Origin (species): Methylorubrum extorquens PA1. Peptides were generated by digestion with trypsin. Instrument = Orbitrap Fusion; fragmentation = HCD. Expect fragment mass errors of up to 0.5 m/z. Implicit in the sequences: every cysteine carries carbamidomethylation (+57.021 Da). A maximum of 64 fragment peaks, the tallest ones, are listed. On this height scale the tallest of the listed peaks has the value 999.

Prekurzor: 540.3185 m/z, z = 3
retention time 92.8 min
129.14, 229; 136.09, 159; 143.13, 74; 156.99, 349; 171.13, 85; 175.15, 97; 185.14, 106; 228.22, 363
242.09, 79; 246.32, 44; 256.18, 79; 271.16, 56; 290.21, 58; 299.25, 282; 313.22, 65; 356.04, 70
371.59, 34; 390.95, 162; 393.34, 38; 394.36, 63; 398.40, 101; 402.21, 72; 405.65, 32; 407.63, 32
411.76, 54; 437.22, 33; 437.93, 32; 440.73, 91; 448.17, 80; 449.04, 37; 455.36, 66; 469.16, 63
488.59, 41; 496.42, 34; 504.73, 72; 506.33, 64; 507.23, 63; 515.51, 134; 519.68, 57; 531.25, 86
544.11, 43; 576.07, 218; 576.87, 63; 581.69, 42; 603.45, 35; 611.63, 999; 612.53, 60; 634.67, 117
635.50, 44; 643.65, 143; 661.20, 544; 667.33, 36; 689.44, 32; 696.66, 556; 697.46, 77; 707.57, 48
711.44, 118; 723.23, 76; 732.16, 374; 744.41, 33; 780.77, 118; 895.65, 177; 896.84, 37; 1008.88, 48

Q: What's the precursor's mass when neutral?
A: 1617.934 Da, from (m/z − 1.00728) × 3.

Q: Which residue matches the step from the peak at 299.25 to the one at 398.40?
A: The distance between the peaks is 99.15, which fits the residue mass of valine (V), 99.07.

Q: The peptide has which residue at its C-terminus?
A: Arginine, written R.

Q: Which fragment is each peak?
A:
m/z 129.14: a1
m/z 156.99: b1
m/z 175.15: y1
m/z 228.22: b2
m/z 299.25: b3
m/z 390.95: y6²⁺
m/z 398.40: b4
m/z 515.51: y4
m/z 576.07: y10²⁺
m/z 611.63: y11²⁺ or b7
m/z 643.65: y5
m/z 661.20: y12²⁺
m/z 696.66: y13²⁺
m/z 732.16: y14²⁺
m/z 780.77: y6
m/z 895.65: y7
m/z 896.84: y7+i
m/z 1008.88: y8

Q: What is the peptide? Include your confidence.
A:
#1 [+43.0058]-LAAVAAAIDHKLNIR (confidence 0.90)

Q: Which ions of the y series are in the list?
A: y1, y4, y5, y6, y7, y8, y10, y12, y13 and y14.